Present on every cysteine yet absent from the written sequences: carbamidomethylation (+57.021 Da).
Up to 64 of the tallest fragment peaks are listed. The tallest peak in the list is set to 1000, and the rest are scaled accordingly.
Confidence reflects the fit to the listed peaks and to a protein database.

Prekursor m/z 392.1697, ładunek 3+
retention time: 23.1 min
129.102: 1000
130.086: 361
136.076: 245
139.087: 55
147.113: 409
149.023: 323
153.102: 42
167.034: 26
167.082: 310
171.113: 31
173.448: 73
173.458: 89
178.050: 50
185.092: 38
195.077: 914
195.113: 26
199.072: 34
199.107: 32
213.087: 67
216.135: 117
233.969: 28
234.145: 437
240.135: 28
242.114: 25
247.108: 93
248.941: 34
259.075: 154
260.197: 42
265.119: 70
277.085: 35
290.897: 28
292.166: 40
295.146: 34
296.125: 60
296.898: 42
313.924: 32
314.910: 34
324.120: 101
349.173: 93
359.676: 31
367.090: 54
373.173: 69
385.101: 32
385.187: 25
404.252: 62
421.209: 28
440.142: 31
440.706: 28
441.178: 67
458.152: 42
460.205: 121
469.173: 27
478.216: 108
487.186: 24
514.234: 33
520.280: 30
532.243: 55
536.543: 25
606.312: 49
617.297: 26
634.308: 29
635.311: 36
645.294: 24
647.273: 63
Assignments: 147.113: y1 +K; 234.145: y2 +S; 349.173: y3 +D; 478.216: y4 +E; 606.312: y5 +K; 385.187: y6^2+ +Y; 277.085: b2 +EM[Oxidation]; 129.102: y1-H2O; 130.086: y1-NH3; 216.135: y2-H2O; 460.205: y4-H2O; 295.146: y5-NH3^2+; 440.706: y7-H2O^2+; 213.087: b2-CH4SO; 259.075: b2-H2O; 373.173: int KED; 421.209: int EYK; 136.076: imm(Y)
Suggested sequence: EM[Oxidation]EYKEDSK
Assignment confidence: 99%
Lower-ranked matches: none
Mods: oxidation on M2 | Formula: C48H75N11O21S | Calculated mass: 1173.4860 Da | Precursor mass error: +1.1 ppm | Share of listed intensity explained: 50% | Bond coverage: 7 of 8 | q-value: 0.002 | Source protein: Electron transfer flavoprotein domain protein (etfB, D5RDU8) | Location: 146-154 | Order not shown by the fragments: E1-M2

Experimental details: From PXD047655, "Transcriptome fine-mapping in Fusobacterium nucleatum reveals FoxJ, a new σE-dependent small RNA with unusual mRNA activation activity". Derived from Fusobacterium nucleatum subsp. nucleatum ATCC 23726. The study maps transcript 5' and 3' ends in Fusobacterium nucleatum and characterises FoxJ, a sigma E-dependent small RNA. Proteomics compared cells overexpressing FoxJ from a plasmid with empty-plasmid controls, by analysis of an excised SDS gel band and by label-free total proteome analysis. Recorded for this sample: strain: ATCC 23726; material: cells; genome: NZ_CP028109.1. Digestion was done with trypsin. Instrument: Orbitrap Fusion; fragmentation: HCD.